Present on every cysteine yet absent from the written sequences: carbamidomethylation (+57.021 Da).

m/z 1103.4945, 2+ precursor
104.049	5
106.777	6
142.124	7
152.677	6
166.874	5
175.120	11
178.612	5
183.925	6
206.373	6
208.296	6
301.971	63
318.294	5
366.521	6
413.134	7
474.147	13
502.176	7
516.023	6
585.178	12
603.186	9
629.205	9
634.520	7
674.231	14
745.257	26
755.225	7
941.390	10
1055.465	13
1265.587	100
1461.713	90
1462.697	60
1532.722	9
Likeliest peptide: AGDDDEAAPVPLYCSNDAAVR
Confidence: 90%
Competing matches: nothing close
Modifications: only the fixed ones; Elemental formula: C91H140N26O36S; Calculated monoisotopic mass: 2204.9644 Da; Precursor error: +4.5 ppm; Intensity explained: 57%; Bond coverage: 7 of 20; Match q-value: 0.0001; Neutral mass: 2204.974 Da
Annotated peaks: 1265.587 = y11 | 1461.713 = y13 | 745.257 = b8 | 674.231 = b7 | 1055.465 = y9 | 474.147 = b5 | 585.178 = b6-H2O | 175.120 = y1 | 941.390 = b10 | 603.186 = b6 | 1532.722 = y14

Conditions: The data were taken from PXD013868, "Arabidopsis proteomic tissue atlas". Sampled organism(s): Arabidopsis thaliana. The sample: strain: Columbia-0; genotype: wild type. Enzymatic digestion was performed using trypsin. The measurements used Q Exactive HF as the mass spectrometer and HCD for fragmentation.